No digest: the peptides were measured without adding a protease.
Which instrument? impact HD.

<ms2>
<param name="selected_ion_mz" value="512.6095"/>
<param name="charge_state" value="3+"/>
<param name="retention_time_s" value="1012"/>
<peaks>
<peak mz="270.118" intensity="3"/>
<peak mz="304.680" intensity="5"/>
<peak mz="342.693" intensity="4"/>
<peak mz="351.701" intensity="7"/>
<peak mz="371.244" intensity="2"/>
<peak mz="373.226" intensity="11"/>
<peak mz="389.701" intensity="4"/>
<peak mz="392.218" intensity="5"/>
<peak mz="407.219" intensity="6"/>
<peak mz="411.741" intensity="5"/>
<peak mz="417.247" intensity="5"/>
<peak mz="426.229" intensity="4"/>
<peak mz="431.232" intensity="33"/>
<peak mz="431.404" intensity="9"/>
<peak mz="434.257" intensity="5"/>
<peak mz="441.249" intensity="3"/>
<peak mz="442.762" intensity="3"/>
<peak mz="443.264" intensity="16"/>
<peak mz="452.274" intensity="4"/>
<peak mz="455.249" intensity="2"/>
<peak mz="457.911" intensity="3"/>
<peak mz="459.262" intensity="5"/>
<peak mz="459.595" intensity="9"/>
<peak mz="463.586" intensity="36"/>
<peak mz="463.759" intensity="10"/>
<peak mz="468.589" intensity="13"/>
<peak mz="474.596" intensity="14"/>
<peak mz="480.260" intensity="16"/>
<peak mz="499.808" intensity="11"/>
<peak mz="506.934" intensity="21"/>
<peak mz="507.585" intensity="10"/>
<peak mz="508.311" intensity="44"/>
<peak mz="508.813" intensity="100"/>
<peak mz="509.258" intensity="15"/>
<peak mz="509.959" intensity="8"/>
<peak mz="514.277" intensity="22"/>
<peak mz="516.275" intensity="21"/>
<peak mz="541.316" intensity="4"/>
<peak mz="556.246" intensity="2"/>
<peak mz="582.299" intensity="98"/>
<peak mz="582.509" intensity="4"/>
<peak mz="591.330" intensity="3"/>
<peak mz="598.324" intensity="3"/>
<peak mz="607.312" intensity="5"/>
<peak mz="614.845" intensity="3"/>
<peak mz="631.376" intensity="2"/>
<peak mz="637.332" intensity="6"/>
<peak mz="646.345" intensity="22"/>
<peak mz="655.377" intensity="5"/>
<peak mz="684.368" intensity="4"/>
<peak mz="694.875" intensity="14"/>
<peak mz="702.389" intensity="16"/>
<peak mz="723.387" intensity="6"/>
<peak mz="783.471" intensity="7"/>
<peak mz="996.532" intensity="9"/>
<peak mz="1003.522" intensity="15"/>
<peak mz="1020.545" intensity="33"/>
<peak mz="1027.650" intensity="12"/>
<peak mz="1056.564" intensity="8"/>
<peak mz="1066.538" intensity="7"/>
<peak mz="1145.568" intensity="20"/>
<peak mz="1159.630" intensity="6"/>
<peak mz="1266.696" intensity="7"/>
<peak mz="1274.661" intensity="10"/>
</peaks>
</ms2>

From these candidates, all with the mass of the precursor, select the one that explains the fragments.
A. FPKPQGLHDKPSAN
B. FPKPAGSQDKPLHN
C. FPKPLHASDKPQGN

B
Matched b and y ions: 10 for A, 15 for B and 6 for C.

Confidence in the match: 0.99
Identified fragments:
582.299,y11++
463.586,y13+++
431.232,y12+++
646.345,y12++
506.934,prec-NH3+++
1145.568,y11-H2O+
702.389,b13++
480.260,y4+
694.875,y13++
373.226,b3+
1274.661,y12-NH3+
1056.564,b10+
1266.696,b12+
1066.538,y10+
407.219,b8++
723.387,y6+
637.332,y12-H2O++
304.680,y5++
452.274,b4-H2O+
426.229,y7++
541.316,b5+
270.118,y2+
591.330,y5-NH3+
556.246,internal PAGSQD